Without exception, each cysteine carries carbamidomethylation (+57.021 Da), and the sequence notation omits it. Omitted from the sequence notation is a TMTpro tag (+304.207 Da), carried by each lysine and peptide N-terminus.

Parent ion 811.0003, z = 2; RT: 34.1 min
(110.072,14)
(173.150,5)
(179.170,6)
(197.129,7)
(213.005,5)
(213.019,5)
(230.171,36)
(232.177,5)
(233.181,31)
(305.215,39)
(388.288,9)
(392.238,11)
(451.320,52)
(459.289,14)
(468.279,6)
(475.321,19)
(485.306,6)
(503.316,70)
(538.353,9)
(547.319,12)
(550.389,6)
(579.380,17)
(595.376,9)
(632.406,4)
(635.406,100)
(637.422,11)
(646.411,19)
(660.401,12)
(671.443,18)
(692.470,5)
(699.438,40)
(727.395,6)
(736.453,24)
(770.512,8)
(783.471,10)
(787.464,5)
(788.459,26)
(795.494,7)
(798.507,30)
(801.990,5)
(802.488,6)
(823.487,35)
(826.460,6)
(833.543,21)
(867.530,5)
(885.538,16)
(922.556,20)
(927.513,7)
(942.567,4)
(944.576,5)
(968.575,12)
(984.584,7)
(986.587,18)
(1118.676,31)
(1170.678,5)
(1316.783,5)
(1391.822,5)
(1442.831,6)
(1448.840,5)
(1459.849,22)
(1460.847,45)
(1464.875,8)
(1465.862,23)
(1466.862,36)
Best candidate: PTPVVSTPSK
How sure: good, 90%
Molecular formula: C61[13C]14H127N13[15N]4O21; Precursor mass error: +7.2 ppm; Matched intensity: 53%; Bond coverage: 7 of 9; Source protein: Nucleoprotein TPR (TPR, P12270); Protein positions: 1671-1680; Protein's organism: Homo sapiens; Measured neutral mass: 1619.986 Da; Order not shown by the fragments: P1-T2, P3-V4
Interpreted peaks: internal-PV = 197.129, tag ion = 305.215, y1 = 451.320, a2 = 475.321, b2-H2O = 485.306, b2 = 503.316, y2 = 538.353, y3 = 635.406, a4 = 671.443, b4 = 699.438, y4 = 736.453, a5 = 770.512, b5 = 798.507, p-H2O^2 = 801.990, p-NH3^2 = 802.488, y5 = 823.487, b6-H2O = 867.530, b6 = 885.538, y6 = 922.556, b7-H2O = 968.575, b7 = 986.587, y8 = 1118.676, b9 = 1170.678

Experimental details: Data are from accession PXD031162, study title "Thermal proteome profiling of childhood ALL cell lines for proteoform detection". In terms of species, the sample is from Homo sapiens. Recorded for this sample: material: cells; health: childhood B cell precursor acute lymphoblastic leukemia; extract: soluble protein after heat treatment; fraction: 56. Protein digestion was performed with trypsin. The peptide ions were fragmented by HCD; the mass spectrometer was Q Exactive HF.